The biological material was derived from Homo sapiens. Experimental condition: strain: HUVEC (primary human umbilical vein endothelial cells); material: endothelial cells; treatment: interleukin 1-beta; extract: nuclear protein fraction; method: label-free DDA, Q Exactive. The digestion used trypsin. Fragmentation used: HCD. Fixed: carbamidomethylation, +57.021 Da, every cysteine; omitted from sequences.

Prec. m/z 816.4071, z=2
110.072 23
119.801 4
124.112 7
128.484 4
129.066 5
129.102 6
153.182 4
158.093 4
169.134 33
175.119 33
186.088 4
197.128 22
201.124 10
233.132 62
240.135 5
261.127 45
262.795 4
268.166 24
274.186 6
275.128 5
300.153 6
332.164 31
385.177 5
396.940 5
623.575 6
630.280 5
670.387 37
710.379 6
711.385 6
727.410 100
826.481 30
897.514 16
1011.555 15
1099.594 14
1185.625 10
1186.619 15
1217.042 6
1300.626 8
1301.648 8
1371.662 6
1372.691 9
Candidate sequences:
1. M(+15.99)LADSSNAVGPPTTVR (99%)
Modified residues: oxidation on M1; Calculated monoisotopic mass: 1630.7985 Da; Precursor error: +0.7 ppm; Explained intensity: 70%; Bonds covered: 10 of 15; Measured neutral mass: 1630.800 Da
Assignments: 158.09 y1-NH3, 175.12 y1, 186.09 int. NA, 197.13 b2-CH4SO, 201.12 int. TV, 233.13 a2, 261.13 b2, 268.17 b3-CH4SO, 274.19 y2, 300.15 int. LAD, 332.16 b3, 670.39 y6, 710.38 y7-NH3, 727.41 y7, 826.48 y8, 897.51 y9, 1011.56 y10, 1185.63 y12